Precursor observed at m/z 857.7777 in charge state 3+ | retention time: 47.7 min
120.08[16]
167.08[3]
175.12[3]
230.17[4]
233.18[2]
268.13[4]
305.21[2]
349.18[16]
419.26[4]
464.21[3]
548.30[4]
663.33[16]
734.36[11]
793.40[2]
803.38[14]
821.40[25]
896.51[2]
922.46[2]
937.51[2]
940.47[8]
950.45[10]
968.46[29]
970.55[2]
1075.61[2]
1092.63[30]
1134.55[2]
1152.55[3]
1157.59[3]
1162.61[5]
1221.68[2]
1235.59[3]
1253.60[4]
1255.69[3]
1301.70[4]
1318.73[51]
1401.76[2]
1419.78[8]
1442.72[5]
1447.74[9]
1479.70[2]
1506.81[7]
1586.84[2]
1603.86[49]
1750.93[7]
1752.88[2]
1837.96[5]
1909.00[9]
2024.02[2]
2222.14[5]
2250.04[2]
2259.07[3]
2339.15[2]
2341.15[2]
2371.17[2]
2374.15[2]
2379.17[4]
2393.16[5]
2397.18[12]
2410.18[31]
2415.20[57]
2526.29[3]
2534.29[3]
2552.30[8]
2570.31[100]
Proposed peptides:
1. (tmtpro)-NEDASFPSTPEPVK(tmtpro)DSSR	near certain
PTMs: a TMTpro tag on the N-terminus and a TMTpro tag on K14
Elemental formula: C98[13C]14H177N25[15N]4O39
Precursor mass error: +0.1 ppm
Bonds covered: 15 of 17
Protein: Reticulon-4 (Rtn4, Q9JK11)
Location: 421-438
Residues the ladder does not order: P12-V13
Assignments: 175.12 -> y1+ | 349.18 -> y3+ | 464.21 -> y4+ | 896.51 -> y5+ | 1092.63 -> y7+ | 1221.68 -> y8+ | 1318.73 -> y9+ | 1419.78 -> y10+ | 1506.81 -> y11+ | 1603.86 -> y12+ | 1750.93 -> y13+ | 1837.96 -> y14+ | 1909.00 -> y15+ | 2024.02 -> y16+ | 419.26 -> b1+ | 548.30 -> b2+ | 663.33 -> b3+ | 734.36 -> b4+ | 821.40 -> b5+ | 968.46 -> b6+ | 1152.55 -> b8+ | 1253.60 -> b9+ | 1479.70 -> b11+ | 1075.61 -> y7-NH3+ | 1301.70 -> y9-NH3+ | 1401.76 -> y10-H2O+ | 1586.84 -> y12-NH3+ | 803.38 -> b5-H2O+ | 950.45 -> b6-H2O+ | 1134.55 -> b8-H2O+ | 1235.59 -> b9-H2O+ | 793.40 -> a5+ | 940.47 -> a6+ | 970.55 -> int PEPVK(tmtpro)D | 120.08 -> imm F | 305.21 -> intact tag

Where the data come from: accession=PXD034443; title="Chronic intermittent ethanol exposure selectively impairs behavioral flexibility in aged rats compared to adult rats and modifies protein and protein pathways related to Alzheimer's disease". This one is from Rattus norvegicus. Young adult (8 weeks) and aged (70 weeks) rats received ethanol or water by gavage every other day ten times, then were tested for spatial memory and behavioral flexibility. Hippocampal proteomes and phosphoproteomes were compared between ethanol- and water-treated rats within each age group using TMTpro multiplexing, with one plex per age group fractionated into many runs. Sample conditions: material: hippocampus; time: young adult (8 weeks old at start); tmt mix: ethanol gavage and water gavage rats; fraction: 15. The proteins underwent trypsin digestion. Analysis was carried out on Q Exactive HF.